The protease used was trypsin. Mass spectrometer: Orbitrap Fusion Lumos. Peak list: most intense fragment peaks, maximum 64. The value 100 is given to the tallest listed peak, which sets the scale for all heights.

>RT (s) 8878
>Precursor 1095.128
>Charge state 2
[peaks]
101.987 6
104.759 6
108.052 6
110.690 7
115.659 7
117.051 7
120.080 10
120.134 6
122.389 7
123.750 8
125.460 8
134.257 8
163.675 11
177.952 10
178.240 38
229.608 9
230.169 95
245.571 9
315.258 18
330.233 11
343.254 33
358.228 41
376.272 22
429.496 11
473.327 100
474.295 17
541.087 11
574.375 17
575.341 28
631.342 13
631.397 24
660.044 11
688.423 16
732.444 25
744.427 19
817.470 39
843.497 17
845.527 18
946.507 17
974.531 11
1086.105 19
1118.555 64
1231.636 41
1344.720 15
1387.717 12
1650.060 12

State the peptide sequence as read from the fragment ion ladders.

Since the precursor at m/z 1095.128 has charge 2+, its neutral mass is 2188.241 Da.

y series from the C-terminal end, starting value H2O + H+ (19.018):
y1 376.272: +357.254 = K(+229.16)
y2 473.327: +97.055 = P
y3 574.375: +101.048 = T
y4 631.397: +57.022 = G
y5 732.444: +101.047 = T
y6 845.527: +113.083 = L/I
Gap between the last y ion and the whole peptide (MH+): 1343.72 = a gap that this step does not resolve

In the b series, reading runs from the N-terminus and begins at a proton (1.007):
b1 343.254: +342.247 = L/I with the terminal +229.16
b2 474.295: +131.041 = M
b3 575.341: +101.046 = T
b4 688.423: +113.082 = L/I
b5 817.470: +129.047 = E
b6 946.507: +129.037 = E
b8 1118.555: +172.048 = a gap that may be D + G (this step gives no order)
b9 1231.636: +113.081 = L/I
b10 1344.720: +113.084 = L/I

That gives (tmt)-LMTLEE(172.048 Da)LLLTGTPK(tmt); these steps do not settle the rest. Leu and Ile weigh the same, so both are written L.

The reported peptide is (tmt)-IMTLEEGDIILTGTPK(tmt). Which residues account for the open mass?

172.048 = GD (calculated 172.048)
Its calculated mass is 2188.243 Da, and the precursor gives 2188.241.

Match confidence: very strong
Explained peaks:
473.327 → y2
230.169 → intact tag
1118.555 → b8
1231.636 → b9
817.470 → b5
343.254 → b1
575.341 → b3
732.444 → y5
631.397 → y4
376.272 → y1
315.258 → a1
845.527 → y6
474.295 → b2
574.375 → y3
946.507 → b6
688.423 → b4
1344.720 → b10